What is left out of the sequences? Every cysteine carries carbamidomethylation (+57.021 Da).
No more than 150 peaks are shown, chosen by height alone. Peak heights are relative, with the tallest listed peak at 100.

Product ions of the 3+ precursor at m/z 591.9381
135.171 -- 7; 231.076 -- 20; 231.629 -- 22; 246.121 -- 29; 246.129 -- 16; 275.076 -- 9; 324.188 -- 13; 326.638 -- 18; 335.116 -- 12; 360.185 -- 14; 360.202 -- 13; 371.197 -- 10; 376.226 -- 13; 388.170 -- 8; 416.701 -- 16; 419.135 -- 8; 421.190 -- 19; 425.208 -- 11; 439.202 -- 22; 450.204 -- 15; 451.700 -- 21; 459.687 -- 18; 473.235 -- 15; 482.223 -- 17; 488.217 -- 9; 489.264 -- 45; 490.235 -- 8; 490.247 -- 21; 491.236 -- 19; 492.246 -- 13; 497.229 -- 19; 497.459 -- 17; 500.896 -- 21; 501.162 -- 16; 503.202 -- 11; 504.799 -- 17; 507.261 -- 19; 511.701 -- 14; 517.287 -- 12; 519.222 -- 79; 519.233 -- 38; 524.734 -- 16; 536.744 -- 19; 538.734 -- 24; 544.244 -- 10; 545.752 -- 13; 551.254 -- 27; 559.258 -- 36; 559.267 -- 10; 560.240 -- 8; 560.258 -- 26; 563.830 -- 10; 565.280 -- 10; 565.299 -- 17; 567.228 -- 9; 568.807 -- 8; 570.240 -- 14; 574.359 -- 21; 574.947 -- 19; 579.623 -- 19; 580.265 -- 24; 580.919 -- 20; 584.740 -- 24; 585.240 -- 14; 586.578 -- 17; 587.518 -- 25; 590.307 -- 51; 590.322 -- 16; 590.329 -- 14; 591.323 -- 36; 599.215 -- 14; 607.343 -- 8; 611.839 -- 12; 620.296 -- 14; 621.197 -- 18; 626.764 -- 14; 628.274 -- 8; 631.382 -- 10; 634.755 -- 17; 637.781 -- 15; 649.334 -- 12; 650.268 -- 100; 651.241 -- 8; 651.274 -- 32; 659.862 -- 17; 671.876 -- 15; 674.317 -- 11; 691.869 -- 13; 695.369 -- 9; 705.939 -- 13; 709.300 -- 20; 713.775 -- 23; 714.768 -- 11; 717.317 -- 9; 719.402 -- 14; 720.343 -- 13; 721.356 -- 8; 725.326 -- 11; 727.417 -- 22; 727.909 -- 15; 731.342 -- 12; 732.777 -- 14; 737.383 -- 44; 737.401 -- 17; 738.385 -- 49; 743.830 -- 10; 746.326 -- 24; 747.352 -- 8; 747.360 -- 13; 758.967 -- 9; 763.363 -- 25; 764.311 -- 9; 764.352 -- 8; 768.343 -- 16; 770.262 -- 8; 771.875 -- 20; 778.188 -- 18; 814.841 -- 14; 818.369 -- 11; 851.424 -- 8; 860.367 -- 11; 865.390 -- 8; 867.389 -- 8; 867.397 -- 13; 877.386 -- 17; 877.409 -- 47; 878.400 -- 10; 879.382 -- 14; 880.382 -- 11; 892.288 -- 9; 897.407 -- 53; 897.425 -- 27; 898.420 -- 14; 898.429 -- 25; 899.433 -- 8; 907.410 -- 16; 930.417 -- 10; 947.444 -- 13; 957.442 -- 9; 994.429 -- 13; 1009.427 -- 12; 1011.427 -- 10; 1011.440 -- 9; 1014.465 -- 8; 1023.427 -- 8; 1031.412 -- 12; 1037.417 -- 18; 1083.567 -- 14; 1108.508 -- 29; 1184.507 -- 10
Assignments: y6-H2O++ = 360.19; internal FCL = 421.19; b7++ = 439.20; y4 = 489.26; b4 = 490.25; y8-H2O++ = 497.23; b8++ = 519.22; y5 = 590.32; b10-NH3++ = 634.76; b5 = 650.27; b5 iso1 = 651.27; y6-NH3 = 720.34; y6 = 737.38; b6-NH3 = 746.33; b6 = 763.36; b7-NH3 = 860.37; b7 = 877.41; y7 = 897.41; y8-NH3 = 994.43; y8 = 1011.44; b8 = 1037.42; b9 = 1184.51
Top candidate: GREFCLNCFTNDLK [0.99]
Modified residues: only the fixed ones
Precursor mass error: -2.8 ppm
Cleavages seen: 7 of 13
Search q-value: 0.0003
Protein: PCI domain-containing protein (NEF87_003698, A0ABY6HV68)
Location: 33-46

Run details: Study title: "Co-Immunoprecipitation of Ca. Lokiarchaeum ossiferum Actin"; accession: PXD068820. Origin (species): Candidatus Lokiarchaeum ossiferum. Sample details: material: formaldehyde-crosslinked cell lysate; treatment: anti-Lokiactin antibody pull-down; extract: immunoprecipitation, on-bead digest. The proteins underwent trypsin digestion. MS used: timsTOF HT.